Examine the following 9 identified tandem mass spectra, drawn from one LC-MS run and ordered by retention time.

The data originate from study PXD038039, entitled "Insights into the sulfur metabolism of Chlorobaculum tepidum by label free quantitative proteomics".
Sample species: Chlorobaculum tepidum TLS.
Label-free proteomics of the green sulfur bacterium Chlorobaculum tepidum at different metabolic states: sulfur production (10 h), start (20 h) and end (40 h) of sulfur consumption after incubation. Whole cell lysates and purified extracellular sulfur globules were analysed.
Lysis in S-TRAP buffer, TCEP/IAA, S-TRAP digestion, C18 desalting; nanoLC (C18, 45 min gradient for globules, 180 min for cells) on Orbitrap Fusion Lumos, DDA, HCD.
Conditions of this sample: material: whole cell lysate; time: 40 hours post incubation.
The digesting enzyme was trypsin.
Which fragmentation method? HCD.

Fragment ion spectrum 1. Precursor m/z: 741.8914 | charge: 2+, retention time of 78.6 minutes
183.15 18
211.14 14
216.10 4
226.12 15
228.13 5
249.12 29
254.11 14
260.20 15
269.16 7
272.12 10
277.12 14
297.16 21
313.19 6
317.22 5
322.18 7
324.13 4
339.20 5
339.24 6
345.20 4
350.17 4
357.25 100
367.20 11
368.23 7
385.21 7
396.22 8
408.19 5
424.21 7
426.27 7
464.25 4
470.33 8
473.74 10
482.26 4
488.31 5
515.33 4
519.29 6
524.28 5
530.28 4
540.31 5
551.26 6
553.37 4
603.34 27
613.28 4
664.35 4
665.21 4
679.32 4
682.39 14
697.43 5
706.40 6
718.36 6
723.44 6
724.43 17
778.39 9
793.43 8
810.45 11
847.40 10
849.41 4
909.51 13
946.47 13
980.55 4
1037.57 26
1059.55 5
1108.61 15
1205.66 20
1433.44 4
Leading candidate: FEPAGAVQGHEVIK as its M+1 isotope - almost certain, 99%
Calculated monoisotopic mass: 1480.7674 Da | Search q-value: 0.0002
Interpreted peaks:
226.12	int(PAG)
228.13	int(GAV)
249.12	a_2
260.20	y_2
277.12	b_2
297.16	int(PAGA)
324.13	int(GHE)
396.22	int(PAGAV)
482.26	y_9-NH3 2+
488.31	y_4
519.29	y_10 2+
524.28	int(PAGAVQ)
603.34	y_12 2+
682.39	y_6
793.43	y_7-NH3
810.45	y_7
909.51	y_8
980.55	y_9
1037.57	y_10
1108.61	y_11
1205.66	y_12

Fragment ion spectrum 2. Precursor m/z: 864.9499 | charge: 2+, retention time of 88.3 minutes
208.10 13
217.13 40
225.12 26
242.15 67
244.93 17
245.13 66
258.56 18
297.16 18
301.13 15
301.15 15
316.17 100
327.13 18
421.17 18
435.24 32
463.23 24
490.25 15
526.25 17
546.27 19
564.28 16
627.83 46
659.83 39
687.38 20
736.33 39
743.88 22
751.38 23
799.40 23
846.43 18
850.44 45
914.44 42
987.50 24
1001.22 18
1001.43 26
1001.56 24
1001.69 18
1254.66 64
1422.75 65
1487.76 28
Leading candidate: IQPAPGLHYNTTM(ox)LR as its M+1 isotope - highly likely, 90%
Calculated monoisotopic mass: 1726.8825 Da | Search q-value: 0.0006
Interpreted peaks:
225.12	b_2-NH3
242.15	b_2
297.16	int(QPA)
435.24	y_3
526.25	y_8 2+
627.83	y_11-CH4SO 2+
659.83	y_11 2+
687.38	y_6-CH4SO
743.88	y_13 2+
751.38	y_6
799.40	y_14-NH3 2+
850.44	y_7-CH4SO
914.44	y_7
987.50	y_8-CH4SO
1254.66	y_11-CH4SO
1422.75	y_13-CH4SO

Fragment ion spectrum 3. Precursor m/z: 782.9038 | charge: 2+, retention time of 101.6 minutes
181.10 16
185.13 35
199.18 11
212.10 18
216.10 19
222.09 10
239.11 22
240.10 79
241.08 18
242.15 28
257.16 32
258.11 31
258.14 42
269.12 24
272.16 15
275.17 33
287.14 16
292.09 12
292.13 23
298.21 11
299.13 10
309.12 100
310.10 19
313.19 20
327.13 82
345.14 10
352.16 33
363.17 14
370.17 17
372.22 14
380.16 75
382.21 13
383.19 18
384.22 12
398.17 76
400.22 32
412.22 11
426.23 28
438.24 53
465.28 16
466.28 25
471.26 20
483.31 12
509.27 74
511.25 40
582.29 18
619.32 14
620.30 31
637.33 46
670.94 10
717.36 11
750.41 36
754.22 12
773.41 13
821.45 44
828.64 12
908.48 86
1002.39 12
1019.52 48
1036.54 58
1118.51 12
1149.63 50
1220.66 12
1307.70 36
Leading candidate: Q(deam)QSALQSAIQAYQK - highly likely, 95%
Calculated monoisotopic mass: 1563.7893 Da | Error: +2.4 ppm | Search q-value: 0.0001
Interpreted peaks:
185.13	int(AL)
216.10	int(QS)
240.10	b_2-H2O
241.08	b_2-NH3
242.15	int(LQ)
257.16	y_2-H2O
258.11	b_2
258.14	y_2-NH3
269.12	int(QSA-H2O)
272.16	int(SAL)
275.17	y_2
287.14	int(QSA)
292.13	int(YQ)
313.19	int(ALQ)
327.13	b_3-H2O
345.14	b_3
363.17	int(QAY)
384.22	int(AIQA)
398.17	b_4-H2O
400.22	int(QSAL)
438.24	y_3
509.27	y_4
511.25	b_5-H2O
620.30	y_5-NH3
637.33	y_5
750.41	y_6
821.45	y_7
908.48	y_8
1019.52	y_9-NH3
1036.54	y_9
1149.63	y_10
1220.66	y_11
1307.70	y_12

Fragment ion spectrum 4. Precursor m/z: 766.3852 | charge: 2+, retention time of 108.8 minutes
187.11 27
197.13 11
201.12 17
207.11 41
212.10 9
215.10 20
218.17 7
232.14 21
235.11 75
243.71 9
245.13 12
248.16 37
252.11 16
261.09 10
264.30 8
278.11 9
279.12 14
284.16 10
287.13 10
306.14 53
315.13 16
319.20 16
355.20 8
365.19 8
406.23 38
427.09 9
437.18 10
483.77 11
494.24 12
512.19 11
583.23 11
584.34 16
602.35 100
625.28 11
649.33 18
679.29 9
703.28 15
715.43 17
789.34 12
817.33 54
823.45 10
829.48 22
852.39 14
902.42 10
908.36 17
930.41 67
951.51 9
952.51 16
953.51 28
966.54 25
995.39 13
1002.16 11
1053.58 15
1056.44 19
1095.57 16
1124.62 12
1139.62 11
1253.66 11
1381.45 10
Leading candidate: AYAMEHNIPVSATK - almost certain, 99%
Calculated monoisotopic mass: 1530.7501 Da | Error: +3.8 ppm | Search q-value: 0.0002
Interpreted peaks:
187.11	int(VS)
197.13	int(PV)
207.11	a_2
235.11	b_2
248.16	y_2
252.11	int(HN)
284.16	int(PVS)
306.14	b_3
319.20	y_3
365.19	int(HNI)
406.23	y_4
437.18	b_4
483.77	y_9 2+
494.24	int(EHNI)
512.19	int(MEHN)
584.34	y_6-H2O
602.35	y_6
649.33	y_12 2+
703.28	b_6
715.43	y_7
817.33	b_7
829.48	y_8
902.42	a_8
930.41	b_8
966.54	y_9
1095.57	y_10

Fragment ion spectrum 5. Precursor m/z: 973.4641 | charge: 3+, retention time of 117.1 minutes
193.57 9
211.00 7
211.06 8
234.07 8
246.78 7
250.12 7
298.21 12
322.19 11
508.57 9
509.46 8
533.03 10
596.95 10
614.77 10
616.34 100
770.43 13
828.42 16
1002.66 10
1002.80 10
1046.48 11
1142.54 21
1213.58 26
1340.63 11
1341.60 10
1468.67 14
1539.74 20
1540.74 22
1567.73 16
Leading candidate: SEDNTFRFETLQVHAGQEPDPVTGSR as its M+1 isotope - highly likely, 90%
Calculated monoisotopic mass: 2916.3638 Da | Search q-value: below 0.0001
Interpreted peaks:
616.34	y_6
828.42	y_8
1142.54	y_11
1213.58	y_12
1468.67	b_12
1539.74	a_13
1540.74	a_13 isotope
1567.73	b_13

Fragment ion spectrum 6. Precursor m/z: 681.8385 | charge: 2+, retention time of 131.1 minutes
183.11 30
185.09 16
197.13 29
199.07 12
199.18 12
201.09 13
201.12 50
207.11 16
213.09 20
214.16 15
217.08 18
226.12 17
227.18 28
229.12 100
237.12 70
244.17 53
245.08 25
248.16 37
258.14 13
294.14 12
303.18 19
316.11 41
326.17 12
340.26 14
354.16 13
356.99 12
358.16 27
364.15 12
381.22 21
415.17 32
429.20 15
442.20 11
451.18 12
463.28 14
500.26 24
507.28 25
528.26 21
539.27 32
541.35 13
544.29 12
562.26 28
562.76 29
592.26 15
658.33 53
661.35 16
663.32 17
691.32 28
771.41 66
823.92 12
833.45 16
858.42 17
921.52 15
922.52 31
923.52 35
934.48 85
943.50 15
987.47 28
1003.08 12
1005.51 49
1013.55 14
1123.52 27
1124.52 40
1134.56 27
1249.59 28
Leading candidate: LDEAYINYHPK - almost certain, 99%
Calculated monoisotopic mass: 1361.6616 Da | Error: +0.6 ppm | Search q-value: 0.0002
Interpreted peaks:
201.12	a_2
229.12	b_2
244.17	y_2
316.11	int(DEA)
358.16	b_3
364.15	int(EAY)
381.22	y_3
415.17	int(NYH)
429.20	b_4
528.26	int(INYH)
544.29	y_4
592.26	b_5
658.33	y_5
771.41	y_6
934.48	y_7
1005.51	y_8
1134.56	y_9
1249.59	y_10

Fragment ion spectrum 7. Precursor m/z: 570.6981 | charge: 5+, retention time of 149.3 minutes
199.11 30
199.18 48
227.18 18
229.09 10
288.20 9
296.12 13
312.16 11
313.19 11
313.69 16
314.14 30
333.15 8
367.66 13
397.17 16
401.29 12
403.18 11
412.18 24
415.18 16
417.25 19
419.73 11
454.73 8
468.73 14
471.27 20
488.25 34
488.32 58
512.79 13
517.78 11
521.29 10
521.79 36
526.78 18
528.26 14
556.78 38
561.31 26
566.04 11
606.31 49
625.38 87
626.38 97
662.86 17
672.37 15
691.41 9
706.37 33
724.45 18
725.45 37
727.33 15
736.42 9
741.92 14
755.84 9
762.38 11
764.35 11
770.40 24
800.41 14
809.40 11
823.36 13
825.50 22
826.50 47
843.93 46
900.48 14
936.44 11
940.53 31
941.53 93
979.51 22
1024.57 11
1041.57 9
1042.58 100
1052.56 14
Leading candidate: LLPVDSEHSAIFQSLVGHRTEDIER as its M+1 isotope - almost certain, 99%
Calculated monoisotopic mass: 2847.4515 Da | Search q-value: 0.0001
Interpreted peaks:
199.18	a_2
227.18	b_2
312.16	int(PVD)
417.25	y_3
528.26	y_8 2+
556.78	y_9 2+
606.31	y_10 2+
662.86	y_11 2+
706.37	y_12 2+
770.40	y_13 2+
809.40	y_21 3+
843.93	y_14 2+
900.48	y_15 2+
979.51	y_17 2+

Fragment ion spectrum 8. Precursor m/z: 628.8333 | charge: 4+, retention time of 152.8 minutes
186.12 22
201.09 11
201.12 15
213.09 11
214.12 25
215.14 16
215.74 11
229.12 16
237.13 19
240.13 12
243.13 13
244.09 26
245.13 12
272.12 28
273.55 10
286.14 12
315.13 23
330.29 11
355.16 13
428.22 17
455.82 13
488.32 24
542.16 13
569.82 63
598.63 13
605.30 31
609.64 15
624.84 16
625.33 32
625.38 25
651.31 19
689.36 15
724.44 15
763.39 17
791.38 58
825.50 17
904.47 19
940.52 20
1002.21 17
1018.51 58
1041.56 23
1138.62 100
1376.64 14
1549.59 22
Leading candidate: DRVAYWLNVGAQPTDTVHSLIR as its M+1 isotope - almost certain, 99%
Calculated monoisotopic mass: 2510.3030 Da | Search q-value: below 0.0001
Interpreted peaks:
186.12	int(NV-CO)
201.12	int(TV)
214.12	int(NV)
237.13	int(VH)
488.32	y_4
569.82	y_10 2+
605.30	b_5
624.84	y_11-H2O 2+
625.33	y_11-NH3 2+
625.38	y_5
651.31	int(PTDTVH)
689.36	y_13-NH3 2+
724.44	y_6
763.39	a_6
791.38	b_6
825.50	y_7
904.47	b_7
940.52	y_8
1018.51	b_8
1041.56	y_9
1138.62	y_10

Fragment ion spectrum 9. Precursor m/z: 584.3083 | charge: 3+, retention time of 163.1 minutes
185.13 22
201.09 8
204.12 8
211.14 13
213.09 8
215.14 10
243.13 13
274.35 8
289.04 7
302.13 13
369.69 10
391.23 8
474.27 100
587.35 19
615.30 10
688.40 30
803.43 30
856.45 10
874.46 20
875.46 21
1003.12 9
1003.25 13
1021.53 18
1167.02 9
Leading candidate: ALETAEIFADTLGIER as its M+2 isotope - almost certain, 99%
Calculated monoisotopic mass: 1747.8992 Da | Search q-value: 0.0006
Interpreted peaks:
185.13	b_2
201.09	int(AE)
215.14	int(TL)
243.13	int(LE)
302.13	int(ETA)
474.27	y_4
587.35	y_5
615.30	b_6
688.40	y_6
803.43	y_7
856.45	y_8-H2O
874.46	y_8
875.46	y_8 isotope
1021.53	y_9